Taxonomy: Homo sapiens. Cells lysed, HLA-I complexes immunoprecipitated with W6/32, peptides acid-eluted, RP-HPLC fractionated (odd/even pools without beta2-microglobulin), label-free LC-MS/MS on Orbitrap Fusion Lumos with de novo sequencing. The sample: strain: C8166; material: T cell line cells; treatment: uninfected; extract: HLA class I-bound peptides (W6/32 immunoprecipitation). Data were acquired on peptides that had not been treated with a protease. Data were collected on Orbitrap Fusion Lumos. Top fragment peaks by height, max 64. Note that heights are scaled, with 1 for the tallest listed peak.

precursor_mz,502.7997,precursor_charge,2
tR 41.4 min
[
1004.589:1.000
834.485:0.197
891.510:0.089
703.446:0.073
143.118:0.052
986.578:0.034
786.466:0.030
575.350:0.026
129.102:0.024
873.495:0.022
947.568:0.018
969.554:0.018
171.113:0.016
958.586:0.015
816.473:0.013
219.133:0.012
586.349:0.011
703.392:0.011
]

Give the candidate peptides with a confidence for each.
1. GLMKRLSSL (0.99)

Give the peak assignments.
mz,ion
219.133,y2
575.350,y5
703.446,y6
834.485,y7
947.568,y8
171.113,b2
586.349,b5
786.466,b7
873.495,b8
816.473,y7-H2O
143.118,a2
1004.589,p

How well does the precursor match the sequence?
The calculated m/z is 502.7997, so the error is 0.0 ppm.

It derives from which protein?
Arginase-2, mitochondrial (ARG2, P78540), residues 53 to 61.

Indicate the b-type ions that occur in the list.
b2, b5, b7 and b8.

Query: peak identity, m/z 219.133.
What appears at m/z 219.133 is y2, namely the last 2 residues (SL), charge 1+.